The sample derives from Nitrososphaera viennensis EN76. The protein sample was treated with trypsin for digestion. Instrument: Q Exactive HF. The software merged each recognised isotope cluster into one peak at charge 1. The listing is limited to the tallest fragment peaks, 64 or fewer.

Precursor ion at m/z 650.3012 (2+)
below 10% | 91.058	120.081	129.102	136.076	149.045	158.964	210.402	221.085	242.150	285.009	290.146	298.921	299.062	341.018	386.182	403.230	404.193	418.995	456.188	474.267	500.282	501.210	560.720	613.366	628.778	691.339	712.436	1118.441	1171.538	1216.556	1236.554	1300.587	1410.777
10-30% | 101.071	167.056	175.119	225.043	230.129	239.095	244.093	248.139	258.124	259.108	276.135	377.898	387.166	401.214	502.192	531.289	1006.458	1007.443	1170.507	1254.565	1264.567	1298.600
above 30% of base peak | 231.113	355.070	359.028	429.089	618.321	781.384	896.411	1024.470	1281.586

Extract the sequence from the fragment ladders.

The precursor appears at m/z 650.3012 with charge 2+; its neutral mass is 1298.588 Da.

Take water plus a proton (19.018) as the start and read the y series from the C-terminus:
y1 175.119: +156.101 = R
y2 290.146: +115.027 = D
y3 403.230: +113.084 = L/I
y4 474.267: +71.037 = A
y5 531.289: +57.022 = G
y6 618.321: +87.032 = S
y7 781.384: +163.063 = Y
y8 896.411: +115.027 = D
y9 1024.470: +128.059 = Q
y10 1171.538: +147.068 = F
Remainder from the last y ion to MH+: 128.06 = Q

Start at 1.007 (a proton) and follow the b series from the N-terminus:
b2 276.135: +275.128 = possibly F + Q, or K + M(+15.99) (order not shown)
b3 404.193: +128.058 = Q

The assignment is QFQDYSGALDR, and calculation gives its mass as 1298.589 Da. Telling L from I takes more than these masses.

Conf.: 0.99
Assignments: y1 (175.119); y2 (290.146); y3 (403.230); y4 (474.267); y5 (531.289); y6 (618.321); y7 (781.384); y8 (896.411); y9 (1024.470); y10 (1171.538); b2 (276.135); b3 (404.193); y9-H2O (1006.458); y9-NH3 (1007.443); b2-H2O (258.124); b2-NH3 (259.108); b3-H2O (386.182); b3-NH3 (387.166); b4-H2O (501.210); b4-NH3 (502.192); a1 (101.071); a2 (248.139); internal-GAL (242.150); internal-QD (244.093); immonium F (120.081); immonium Y (136.076)